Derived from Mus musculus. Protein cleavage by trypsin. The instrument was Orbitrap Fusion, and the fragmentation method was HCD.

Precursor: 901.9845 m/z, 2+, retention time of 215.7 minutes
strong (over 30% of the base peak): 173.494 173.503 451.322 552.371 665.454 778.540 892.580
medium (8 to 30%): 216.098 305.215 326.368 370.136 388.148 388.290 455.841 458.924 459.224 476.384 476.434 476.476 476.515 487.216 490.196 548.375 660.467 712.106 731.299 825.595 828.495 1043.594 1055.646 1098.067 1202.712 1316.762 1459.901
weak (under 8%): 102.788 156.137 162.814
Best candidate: NTDGVNFYNILTK[TMTpro]
Confidence: 99%
Mods: a TMTpro tag on K13
Molecular formula: C75[13C]7H128N18[15N]2O25
Share of listed intensity explained: 57%
Cleavages seen: 10 of 12
Species: Mus musculus
Order not shown by the fragments: N1-T2, D3-G4
Fragment ions: 216.10 -> b2+, 305.22 -> intact tag, 370.14 -> b4-H2O+, 388.15 -> b4+, 451.32 -> y1+, 459.22 -> a5+, 487.22 -> b5+, 552.37 -> y2+, 665.45 -> y3+, 731.30 -> b7-NH3+, 778.54 -> y4+, 892.58 -> y5+, 1055.65 -> y6+, 1202.71 -> y7+, 1316.76 -> y8+